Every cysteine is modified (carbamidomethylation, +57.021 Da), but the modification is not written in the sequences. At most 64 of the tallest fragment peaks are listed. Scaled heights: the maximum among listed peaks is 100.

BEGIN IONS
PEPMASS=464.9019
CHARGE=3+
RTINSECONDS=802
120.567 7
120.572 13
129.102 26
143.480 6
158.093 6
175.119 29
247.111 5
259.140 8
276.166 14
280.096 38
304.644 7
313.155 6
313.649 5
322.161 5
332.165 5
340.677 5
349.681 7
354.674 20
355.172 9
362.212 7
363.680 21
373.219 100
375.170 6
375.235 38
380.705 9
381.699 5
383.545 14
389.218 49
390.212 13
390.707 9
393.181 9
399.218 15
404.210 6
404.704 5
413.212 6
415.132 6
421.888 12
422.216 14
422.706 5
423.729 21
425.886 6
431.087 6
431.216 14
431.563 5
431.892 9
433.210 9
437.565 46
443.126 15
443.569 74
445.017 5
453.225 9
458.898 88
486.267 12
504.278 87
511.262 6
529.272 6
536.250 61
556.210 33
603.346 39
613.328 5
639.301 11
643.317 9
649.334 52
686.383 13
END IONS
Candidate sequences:
  EDRKNM[Oxidation]VEVTR [99%]
Modifications: oxidation on M6; Molecular formula: C55H97N19O21S; Mass error: +0.8 ppm; Matched intensity: 39%; From protein: Mitotic chromosome and X-chromosome-associated protein mix-1 (mix-1, Q09591); Species: Caenorhabditis elegans; Observed mass: 1391.684 Da; Residues the ladder does not order: R3-K4
Peaks accounted for:
458.898,precursor-H2O^3
504.278,y4
443.569,precursor-CH4SO^3
603.346,y5
375.235,y3
175.119,y1
276.166,y2
383.545,y9^3
686.383,y6-CH4SO
486.267,y4-H2O
421.888,y10^3
643.317,b5
259.140,y2-NH3
511.262,b4-H2O
529.272,b4
158.093,y1-NH3
313.155,b5-H2O^2
313.649,b5-NH3^2
322.161,b5^2

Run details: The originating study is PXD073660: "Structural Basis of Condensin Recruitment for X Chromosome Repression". The sample analysed here came from Caenorhabditis elegans. Experimental condition: treatment: BS3 cross-linking; dose: 0.5 mM BS3; extract: in-gel trypsin digest of cross-linked bands. The proteins had been digested by trypsin. Data were collected on Orbitrap Ascend.